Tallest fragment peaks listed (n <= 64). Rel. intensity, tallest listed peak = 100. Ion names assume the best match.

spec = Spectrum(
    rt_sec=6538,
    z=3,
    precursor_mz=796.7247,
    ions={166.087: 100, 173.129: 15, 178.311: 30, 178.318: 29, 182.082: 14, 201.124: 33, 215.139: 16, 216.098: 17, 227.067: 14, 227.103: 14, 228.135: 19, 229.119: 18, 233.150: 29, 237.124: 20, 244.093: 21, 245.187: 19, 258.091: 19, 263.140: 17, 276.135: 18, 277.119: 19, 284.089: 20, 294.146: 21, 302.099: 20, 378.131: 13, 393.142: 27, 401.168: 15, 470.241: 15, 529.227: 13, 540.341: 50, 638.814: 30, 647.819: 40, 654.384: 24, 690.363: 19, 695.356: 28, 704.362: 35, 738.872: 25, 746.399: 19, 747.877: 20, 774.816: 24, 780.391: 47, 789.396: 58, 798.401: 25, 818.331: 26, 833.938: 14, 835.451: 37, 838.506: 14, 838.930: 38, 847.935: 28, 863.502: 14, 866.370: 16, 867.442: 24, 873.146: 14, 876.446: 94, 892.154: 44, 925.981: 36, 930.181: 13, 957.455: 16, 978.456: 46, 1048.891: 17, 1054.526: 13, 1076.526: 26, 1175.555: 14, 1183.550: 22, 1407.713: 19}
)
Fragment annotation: 166.087 = y1 | 173.129 = int SI-28 | 201.124 = int SI | 229.119 = int LD | 237.124 = y2 | 244.093 = int DGA | 276.135 = y3-18 | 284.089 = int EDG-18 | 294.146 = y3 | 302.099 = int EDG | 401.168 = int GVED | 638.814 = b11-18^2 | 647.819 = b11^2 | 695.356 = b12-18^2 | 704.362 = b12^2 | 738.872 = b13-18^2 | 747.877 = b13^2 | 789.396 = b14-18^2 | 798.401 = b14^2 | 838.930 = b15-18^2 | 847.935 = b15^2 | 863.502 = b7 | 867.442 = b16-18^2 | 876.446 = b16^2 | 925.981 = b17^2 | 1076.526 = b20^2 | 1407.713 = b12
Potential peptides:
1) KLEELHLDDNSISTVGVEDGAF | 0.99
Calculated mass: 2387.1492 Da; Explained intensity: 51%; Backbone bonds with an ion: 11 of 21; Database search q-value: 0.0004; From protein: Leucine-rich repeat transmembrane protein FLRT2 (FLRT2, O43155); Location: 134-155; Species: Homo sapiens; Observed mass: 2387.152 Da

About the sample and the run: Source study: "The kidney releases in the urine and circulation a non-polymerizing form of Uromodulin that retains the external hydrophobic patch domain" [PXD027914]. Sample: Homo sapiens. Experimental condition: method: Orbitrap Fusion Lumos, chymotrypsin digest, EThcD. Enzyme: chymotrypsin. Fragmentation was carried out by HCD.